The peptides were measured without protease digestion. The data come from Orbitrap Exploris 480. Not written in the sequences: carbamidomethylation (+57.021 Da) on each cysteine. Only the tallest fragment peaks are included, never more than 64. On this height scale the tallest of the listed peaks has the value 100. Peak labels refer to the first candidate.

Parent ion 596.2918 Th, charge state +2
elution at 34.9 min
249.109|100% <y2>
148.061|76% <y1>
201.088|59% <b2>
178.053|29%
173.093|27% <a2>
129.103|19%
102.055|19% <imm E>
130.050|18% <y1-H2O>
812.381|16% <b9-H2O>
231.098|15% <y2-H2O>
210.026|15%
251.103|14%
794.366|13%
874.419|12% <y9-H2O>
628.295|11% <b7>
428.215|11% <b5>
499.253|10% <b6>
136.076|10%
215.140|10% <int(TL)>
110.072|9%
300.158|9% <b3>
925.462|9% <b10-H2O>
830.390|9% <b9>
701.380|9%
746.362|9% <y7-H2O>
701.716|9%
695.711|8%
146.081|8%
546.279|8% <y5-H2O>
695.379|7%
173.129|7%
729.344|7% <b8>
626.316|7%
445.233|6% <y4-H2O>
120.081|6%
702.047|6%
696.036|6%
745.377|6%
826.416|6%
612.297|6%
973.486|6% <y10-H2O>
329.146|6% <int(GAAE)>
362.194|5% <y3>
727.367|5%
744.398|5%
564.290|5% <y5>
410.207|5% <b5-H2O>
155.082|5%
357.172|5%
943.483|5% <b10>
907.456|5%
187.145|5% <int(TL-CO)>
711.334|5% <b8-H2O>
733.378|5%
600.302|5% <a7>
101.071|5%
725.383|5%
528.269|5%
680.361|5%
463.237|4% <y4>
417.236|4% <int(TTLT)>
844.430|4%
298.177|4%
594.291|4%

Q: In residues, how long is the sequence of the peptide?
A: The peptide is 12 residues long.

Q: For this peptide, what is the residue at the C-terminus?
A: E = glutamate.

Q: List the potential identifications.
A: AEVGAAETTLTE
Probability correct: 99%

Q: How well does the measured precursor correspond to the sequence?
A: Theoretical m/z 596.2906; mass error +2.0 ppm.

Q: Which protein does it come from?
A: Keratin, type I cytoskeletal 18 (KRT18, P05783), residues 287 to 298.

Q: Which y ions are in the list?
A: y1, y2, y3, y4 and y5.

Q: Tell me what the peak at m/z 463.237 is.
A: m/z 463.237 is assigned as y4, that is, the last 4 residues (TLTE), charge 1+.